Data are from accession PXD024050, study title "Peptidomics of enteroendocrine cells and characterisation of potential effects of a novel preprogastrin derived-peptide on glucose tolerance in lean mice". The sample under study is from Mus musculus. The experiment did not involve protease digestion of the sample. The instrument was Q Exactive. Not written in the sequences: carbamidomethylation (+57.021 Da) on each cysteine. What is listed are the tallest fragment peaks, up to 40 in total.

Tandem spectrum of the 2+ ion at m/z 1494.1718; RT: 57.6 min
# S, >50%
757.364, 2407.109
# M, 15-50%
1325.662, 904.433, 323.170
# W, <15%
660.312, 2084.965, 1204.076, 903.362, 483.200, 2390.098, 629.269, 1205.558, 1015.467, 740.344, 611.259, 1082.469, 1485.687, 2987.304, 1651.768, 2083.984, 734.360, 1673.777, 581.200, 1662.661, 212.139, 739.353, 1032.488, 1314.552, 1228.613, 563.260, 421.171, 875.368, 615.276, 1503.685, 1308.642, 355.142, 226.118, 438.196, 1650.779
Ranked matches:
1. YEQCPPQPWQSTCPPVQFPPCQQK	99%
Modifications: only the fixed ones; Elemental formula: C132H191N35O39S3; Share of listed intensity explained: 89%; Source protein: Small proline-rich protein 2A1 (Sprr2a1, Q9CQK8); Taxon: Mus musculus
Identified fragments:
563.260 → y4
660.312 → y5
757.364 → y6
904.433 → y7
1032.488 → y8
1228.613 → y10
1325.662 → y11
1485.687 → y12
1673.777 → y14
2084.965 → y17
2407.109 → y20
1204.076 → y20++
421.171 → b3
581.200 → b4
903.362 → b7
1314.552 → b10
1662.661 → b13
740.344 → y6-NH3
1015.467 → y8-NH3
1308.642 → y11-NH3
2390.098 → y20-NH3
875.368 → a7
2987.304 → precursor
226.118 → internal PQ
323.170 → internal PPQ
355.142 → internal CPP
483.200 → internal QCPP
611.259 → internal PPCQQ
734.360 → internal PPQPWQ